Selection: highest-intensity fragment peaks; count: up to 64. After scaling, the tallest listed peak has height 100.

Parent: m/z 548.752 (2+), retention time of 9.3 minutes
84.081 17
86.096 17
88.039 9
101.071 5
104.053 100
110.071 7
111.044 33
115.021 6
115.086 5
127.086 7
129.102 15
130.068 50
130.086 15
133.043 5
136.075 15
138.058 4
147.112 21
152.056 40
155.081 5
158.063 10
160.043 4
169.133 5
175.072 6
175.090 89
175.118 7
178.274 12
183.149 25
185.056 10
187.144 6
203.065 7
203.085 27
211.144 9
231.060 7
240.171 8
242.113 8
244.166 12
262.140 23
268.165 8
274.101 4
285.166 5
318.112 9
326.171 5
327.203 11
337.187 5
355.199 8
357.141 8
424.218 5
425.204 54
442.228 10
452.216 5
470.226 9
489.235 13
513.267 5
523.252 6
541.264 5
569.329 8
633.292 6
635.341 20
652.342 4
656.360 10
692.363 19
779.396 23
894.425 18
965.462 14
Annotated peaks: 147.112 y1, 262.140 y2, 425.204 y3, 635.341 y5, 692.363 y6, 779.396 y7, 894.425 y8, 965.462 y9, 203.085 b2, 318.112 b3, 129.102 y1-H2O, 130.086 y1-NH3, 175.090 a2, 127.086 int(GP-CO), 155.081 int(GP), 175.072 int(DS-CO), 183.149 int(PI-CO), 185.056 int(DS-H2O), 203.065 int(DS), 211.144 int(PI), 242.113 int(SGP), 268.165 int(GPI), 274.101 int(ADS), 355.199 int(SGPI), 357.141 int(DSGP), 489.235 int(PIYD), 84.081 imm. K-NH3, 86.096 imm. L/I, 88.039 imm. D, 104.053 imm. M, 136.075 imm. Y
ID: MADSGPIYDK
Chance of being right: 99%
Modified residues: none; Calculated monoisotopic mass: 1095.4907 Da; Intensity explained: 66%; Cleavages seen: 8 of 9; Organism: Homo sapiens; Specificity: one end was not made by the enzyme

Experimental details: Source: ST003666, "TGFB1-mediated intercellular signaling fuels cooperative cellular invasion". Organism: Homo sapiens. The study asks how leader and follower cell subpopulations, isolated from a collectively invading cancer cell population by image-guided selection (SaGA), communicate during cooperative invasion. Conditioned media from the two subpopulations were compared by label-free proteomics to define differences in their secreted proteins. Sample details: material: conditioned medium; strain: follower subpopulation. Digest: trypsin. Instrument: Thermo Orbitrap Fusion Lumos Tribrid (fragmentation by HCD).